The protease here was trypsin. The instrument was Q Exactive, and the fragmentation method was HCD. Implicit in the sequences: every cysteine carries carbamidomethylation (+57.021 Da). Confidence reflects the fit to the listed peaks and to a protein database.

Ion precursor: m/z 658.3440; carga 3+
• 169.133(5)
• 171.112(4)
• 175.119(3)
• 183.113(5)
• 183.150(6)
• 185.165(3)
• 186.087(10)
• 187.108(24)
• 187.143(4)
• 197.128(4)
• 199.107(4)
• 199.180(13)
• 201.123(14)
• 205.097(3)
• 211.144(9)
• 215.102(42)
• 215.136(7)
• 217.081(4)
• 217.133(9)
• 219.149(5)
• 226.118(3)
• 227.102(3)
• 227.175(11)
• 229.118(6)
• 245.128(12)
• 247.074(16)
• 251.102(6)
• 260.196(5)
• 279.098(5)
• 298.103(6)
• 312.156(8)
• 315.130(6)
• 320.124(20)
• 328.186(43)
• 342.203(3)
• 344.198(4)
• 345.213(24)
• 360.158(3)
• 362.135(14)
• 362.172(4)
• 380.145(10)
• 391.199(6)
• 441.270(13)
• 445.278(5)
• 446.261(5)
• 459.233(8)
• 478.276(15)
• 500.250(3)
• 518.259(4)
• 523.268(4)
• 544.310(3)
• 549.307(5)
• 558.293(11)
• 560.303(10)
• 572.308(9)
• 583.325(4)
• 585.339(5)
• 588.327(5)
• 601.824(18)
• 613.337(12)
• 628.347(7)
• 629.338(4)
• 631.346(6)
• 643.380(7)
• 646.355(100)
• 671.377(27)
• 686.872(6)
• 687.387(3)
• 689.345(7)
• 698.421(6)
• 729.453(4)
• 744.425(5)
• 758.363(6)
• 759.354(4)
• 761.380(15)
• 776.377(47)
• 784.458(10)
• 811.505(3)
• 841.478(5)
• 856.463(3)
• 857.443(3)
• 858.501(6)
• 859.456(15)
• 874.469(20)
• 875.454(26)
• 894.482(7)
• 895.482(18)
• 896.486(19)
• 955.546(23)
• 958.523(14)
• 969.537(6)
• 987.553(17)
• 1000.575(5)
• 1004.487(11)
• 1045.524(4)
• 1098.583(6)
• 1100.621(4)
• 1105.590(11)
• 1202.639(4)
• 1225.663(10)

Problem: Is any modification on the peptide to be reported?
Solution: None to report.

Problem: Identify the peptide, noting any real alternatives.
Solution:
1. LPVDFVIGQEVSENTPTK, probability 99%

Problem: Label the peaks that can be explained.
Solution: 345.213 y3, 446.261 y4, 560.303 y5, 689.345 y6, 776.377 y7, 1004.487 y9, 211.144 b2, 572.308 b5, 671.377 b6, 784.458 b7, 841.478 b8, 969.537 b9, 1098.583 b10, 328.186 y3-17, 758.363 y7-18, 759.354 y7-17, 183.150 a2, 544.310 a5, 643.380 a6, 312.156 internal-PVD, 315.130 internal-GQE, 362.172 internal-VDF, 558.293 internal-PVDFV

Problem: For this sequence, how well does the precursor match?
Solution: Error in ppm: -2.6 (calculated m/z 658.3457).

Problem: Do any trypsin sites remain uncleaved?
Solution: None.